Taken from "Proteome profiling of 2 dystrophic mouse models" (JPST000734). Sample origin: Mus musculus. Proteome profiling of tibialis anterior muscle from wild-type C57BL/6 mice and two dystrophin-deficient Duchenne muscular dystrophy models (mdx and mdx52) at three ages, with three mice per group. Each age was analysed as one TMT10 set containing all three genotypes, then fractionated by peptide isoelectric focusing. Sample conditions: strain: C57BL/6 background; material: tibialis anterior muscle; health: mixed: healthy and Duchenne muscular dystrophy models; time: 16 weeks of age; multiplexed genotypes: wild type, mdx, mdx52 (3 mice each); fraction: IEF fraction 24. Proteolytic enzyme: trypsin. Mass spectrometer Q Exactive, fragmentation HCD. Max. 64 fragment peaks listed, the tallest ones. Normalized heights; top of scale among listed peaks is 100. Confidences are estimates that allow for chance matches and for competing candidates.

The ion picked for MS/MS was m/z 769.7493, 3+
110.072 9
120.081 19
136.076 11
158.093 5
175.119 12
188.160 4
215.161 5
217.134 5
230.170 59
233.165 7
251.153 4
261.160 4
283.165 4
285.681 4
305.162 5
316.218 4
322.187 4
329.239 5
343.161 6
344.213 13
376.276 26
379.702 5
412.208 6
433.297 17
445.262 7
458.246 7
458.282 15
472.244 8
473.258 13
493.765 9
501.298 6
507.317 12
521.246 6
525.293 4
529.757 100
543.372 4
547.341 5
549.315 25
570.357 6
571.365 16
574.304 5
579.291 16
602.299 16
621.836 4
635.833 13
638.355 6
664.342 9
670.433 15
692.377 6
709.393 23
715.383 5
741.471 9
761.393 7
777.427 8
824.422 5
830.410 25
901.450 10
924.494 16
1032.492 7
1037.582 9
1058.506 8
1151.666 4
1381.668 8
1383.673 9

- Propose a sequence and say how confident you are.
  * [TMT6plex]-RDQEGQDVLLFIDNIFR | 99%

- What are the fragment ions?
  175.119,y1
322.187,y2
549.315,y4
664.342,y5
777.427,y6
924.494,y7
1037.582,y8
501.298,b2
251.153,b2(2+)
379.702,b4(2+)
472.244,b6(2+)
1058.506,b7
529.757,b7(2+)
579.291,b8(2+)
635.833,b9(2+)
692.377,b10(2+)
158.093,y1-NH3
305.162,y2-NH3
521.246,b7-NH3(2+)
343.161,int QDV
120.081,F immonium
230.170,intact tag

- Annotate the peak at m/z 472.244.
  The m/z 472.244 peak is b6(2+), meaning the first 6 residues (RDQEGQ), charge 2+.

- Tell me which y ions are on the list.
  y1, y2, y4, y5, y6, y7 and y8.

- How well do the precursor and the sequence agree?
  The m/z calculates to 769.7480, so the error is +1.7 ppm.